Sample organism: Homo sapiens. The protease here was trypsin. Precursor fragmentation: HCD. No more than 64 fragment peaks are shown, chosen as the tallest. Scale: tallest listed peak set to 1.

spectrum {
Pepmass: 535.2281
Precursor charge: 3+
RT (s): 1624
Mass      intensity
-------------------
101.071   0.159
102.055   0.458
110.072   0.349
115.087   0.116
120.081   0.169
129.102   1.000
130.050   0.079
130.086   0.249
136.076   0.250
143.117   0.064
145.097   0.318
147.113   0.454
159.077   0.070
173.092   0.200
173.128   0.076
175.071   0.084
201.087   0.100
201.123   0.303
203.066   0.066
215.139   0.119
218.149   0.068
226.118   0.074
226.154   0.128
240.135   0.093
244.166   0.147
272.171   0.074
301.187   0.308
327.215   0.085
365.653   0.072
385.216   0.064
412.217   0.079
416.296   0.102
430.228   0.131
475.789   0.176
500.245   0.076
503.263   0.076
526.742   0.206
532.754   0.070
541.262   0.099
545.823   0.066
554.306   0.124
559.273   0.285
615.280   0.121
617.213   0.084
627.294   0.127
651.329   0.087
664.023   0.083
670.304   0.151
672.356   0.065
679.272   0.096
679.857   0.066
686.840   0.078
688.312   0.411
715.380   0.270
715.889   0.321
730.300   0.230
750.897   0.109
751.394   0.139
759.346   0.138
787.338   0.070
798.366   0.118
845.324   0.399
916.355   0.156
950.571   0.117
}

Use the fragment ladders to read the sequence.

The precursor, m/z 535.2281 with charge state 3+, has neutral mass 1602.662 Da.

y series from the C-terminal end, starting value H2O + H+ (19.018):
y1 147.113: +128.095 = K
y2 244.166: +97.053 = P
y3 301.187: +57.021 = G
y4 430.228: +129.041 = E
y5 559.273: +129.045 = E
y6 688.312: +129.039 = E
y7 759.346: +71.034 = A
Taking the last y ion from MH+ leaves 844.32 = a stretch of undetermined residues

From a start of one proton (1.007), the b ions read from the N-terminal end:
b ion 385.216: +384.209 = a stretch of undetermined residues
b ion 500.245: +115.029 = D
b ion 615.280: +115.035 = D
b ion 730.300: +115.020 = D
b ion 845.324: +115.024 = D
b ion 916.355: +71.031 = A

The steps fix [gap 384.209]DDDDAEEEGPK, where a mass stands for residues that they leave open.

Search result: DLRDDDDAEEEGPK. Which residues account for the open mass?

Gap 384.209 -> DLR (384.212)
Calculated mass 1602.665 Da; observed 1602.662 Da.

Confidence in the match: 0.99
Matched peaks:
ion	m/z
y1	147.113
y2	244.166
y3	301.187
y4	430.228
y5	559.273
y6	688.312
y7	759.346
b3	385.216
b4	500.245
b5	615.280
b6	730.300
b6^2+	365.653
b7	845.324
b8	916.355
y1-18	129.102
y1-17	130.086
y2-18	226.154
y4-18	412.217
y5-18	541.262
y6-18	670.304
y12-18^2+	679.272
a2	201.123
imm E	102.055